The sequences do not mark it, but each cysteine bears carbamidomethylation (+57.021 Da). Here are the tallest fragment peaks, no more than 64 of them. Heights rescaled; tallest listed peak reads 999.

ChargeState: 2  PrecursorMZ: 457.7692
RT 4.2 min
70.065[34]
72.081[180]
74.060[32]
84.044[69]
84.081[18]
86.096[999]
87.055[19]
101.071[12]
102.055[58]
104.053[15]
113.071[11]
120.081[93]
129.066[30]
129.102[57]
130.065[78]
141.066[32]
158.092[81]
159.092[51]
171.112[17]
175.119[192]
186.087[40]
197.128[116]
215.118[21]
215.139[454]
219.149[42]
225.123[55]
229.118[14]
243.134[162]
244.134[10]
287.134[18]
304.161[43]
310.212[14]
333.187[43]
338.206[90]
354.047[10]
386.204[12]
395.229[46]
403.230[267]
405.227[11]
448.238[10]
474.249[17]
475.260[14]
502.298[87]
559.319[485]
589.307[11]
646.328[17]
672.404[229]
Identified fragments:
  175.12 y1+ +R
  304.16 y2+ +E
  403.23 y3+ +V
  502.30 y4+ +V
  559.32 y5+ +G
  672.40 y6+ +L
  243.13 b2+ +EL
  158.09 y1-NH3+
  287.13 y2-NH3+
  386.20 y3-NH3+
  225.12 b2-H2O+
  338.21 b3-H2O+
  395.23 b4-H2O+
  102.06 a1+
  215.14 a2+
  171.11 int(LG)
  229.12 int(VE)
  72.08 Imm-V
  84.04 Imm-E-H2O
  86.10 Imm-L/I
First choice: ELLGVVER, probability 99%
Chemical formula: C40H71N11O13
Theoretical neutral mass: 913.5233 Da
Cleavages seen: 6 of 7
Source protein: Transcriptional regulatory protein FlgR (flgR, O25408)
Organism: Helicobacter pylori
Likely interfering peptide: VFTSWTGGGAAASR/3 at m/z 456.56, with y3+ 333.19, y5+ 475.26, y7+ 589.31, y8+ 646.33

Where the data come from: The sample: organism: Helicobacter pylori. Digestion: trypsin.